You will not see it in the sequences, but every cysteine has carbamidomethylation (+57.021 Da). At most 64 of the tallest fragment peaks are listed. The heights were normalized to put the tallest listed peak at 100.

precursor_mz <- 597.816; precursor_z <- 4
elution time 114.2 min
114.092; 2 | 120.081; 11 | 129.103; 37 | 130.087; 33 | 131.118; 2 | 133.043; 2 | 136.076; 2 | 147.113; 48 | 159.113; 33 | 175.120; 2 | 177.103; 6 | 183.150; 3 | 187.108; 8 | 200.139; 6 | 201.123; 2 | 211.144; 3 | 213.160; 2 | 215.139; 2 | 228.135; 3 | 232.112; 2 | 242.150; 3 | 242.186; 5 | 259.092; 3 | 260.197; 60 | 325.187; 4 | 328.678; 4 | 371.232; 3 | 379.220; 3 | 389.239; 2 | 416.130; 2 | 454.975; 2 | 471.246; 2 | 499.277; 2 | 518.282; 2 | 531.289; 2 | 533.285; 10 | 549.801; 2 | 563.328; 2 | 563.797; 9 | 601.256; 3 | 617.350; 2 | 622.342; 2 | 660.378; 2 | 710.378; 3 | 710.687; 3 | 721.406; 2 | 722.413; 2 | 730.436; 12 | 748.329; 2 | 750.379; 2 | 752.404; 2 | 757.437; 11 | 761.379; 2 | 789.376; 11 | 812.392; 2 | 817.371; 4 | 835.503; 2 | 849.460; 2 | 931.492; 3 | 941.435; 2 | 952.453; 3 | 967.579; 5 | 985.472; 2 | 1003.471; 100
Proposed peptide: SVTSREEVDVRREDLVEEIK, probability 99%
Mods: none | Chemical formula: C99H170N30O38 | Calculated mass: 2387.2292 Da | Intensity explained: 72% | Protein match: Histidine--tRNA ligase, cytoplasmic (HARS1, P12081) | Neutral mass: 2387.235 Da
Explained peaks: 147.113 (y1) | 260.197 (y2) | 389.239 (y3) | 518.282 (y4) | 617.350 (y5) | 730.436 (y6) | 187.108 (b2) | 531.289 (b5) | 789.376 (b7) | 1003.471 (b9) | 129.103 (y1-H2O) | 130.087 (y1-NH3) | 242.186 (y2-H2O) | 371.232 (y3-H2O) | 159.113 (a2) | 761.379 (a7) | 201.123 (VT internal) | 213.160 (LV internal) | 259.092 (EE internal) | 471.246 (LVEE internal)

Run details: The sample was sourced from Homo sapiens. Proteins were proteolysed with trypsin. Method used for fragmentation: HCD.